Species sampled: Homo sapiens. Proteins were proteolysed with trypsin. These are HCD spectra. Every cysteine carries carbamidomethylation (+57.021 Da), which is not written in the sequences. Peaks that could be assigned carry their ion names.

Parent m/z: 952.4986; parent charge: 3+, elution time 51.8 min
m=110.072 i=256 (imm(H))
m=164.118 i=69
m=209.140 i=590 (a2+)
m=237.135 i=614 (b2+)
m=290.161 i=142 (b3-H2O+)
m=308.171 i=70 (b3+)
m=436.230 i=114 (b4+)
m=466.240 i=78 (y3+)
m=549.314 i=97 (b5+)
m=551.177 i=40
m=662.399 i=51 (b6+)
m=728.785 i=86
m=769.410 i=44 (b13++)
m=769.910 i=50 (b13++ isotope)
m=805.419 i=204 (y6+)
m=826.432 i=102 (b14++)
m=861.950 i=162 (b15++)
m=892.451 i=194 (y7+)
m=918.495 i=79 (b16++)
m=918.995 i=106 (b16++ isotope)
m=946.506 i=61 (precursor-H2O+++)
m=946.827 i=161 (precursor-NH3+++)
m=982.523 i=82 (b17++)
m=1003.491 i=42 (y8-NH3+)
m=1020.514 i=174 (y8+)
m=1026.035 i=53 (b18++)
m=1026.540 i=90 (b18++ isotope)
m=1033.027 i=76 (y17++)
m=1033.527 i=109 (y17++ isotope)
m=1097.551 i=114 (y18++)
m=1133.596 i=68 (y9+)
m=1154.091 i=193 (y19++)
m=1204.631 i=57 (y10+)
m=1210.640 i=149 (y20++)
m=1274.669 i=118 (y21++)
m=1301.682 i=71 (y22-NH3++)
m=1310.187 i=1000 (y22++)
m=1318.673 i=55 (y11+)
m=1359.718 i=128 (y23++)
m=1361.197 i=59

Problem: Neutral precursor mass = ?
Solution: 2854.474 Da, found by subtracting 1.00728 from the m/z and multiplying the difference by 3.

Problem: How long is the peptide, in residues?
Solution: It has 24 residues.

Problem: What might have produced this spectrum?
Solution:
#1 HVAQILESQRDFLNALQSPIEYQR	very strong, 99%